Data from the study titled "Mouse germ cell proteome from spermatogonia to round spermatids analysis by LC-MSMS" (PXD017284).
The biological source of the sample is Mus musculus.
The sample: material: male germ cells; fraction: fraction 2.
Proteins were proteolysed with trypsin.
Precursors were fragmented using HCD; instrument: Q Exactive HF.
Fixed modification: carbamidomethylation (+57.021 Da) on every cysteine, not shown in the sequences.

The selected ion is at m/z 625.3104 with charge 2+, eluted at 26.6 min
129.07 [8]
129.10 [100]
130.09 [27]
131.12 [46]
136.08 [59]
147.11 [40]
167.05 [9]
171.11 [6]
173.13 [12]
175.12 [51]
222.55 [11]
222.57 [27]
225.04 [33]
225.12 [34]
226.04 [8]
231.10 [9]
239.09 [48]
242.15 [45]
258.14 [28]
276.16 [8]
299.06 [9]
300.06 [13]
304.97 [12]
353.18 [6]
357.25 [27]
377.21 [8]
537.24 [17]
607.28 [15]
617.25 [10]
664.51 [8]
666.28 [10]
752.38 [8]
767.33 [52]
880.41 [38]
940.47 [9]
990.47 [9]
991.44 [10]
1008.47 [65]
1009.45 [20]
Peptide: LQQLTECTTR
Confidence: 99%
Competing matches: -
Mass error: -5.6 ppm; Share of listed intensity explained: 36%; Organism: Mus musculus; Precursor neutral mass: 1248.606 Da
Peak assignments: y8+ 1008.47 | y6+ 767.33 | y1+ 175.12 | b2+ 242.15 | y7+ 880.41 | b2-NH3+ 225.12 | y4+ 537.24 | y5+ 666.28 | y8-NH3+ 991.44 | y8-H2O+ 990.47 | y3+ 377.21 | b3-NH3+ 353.18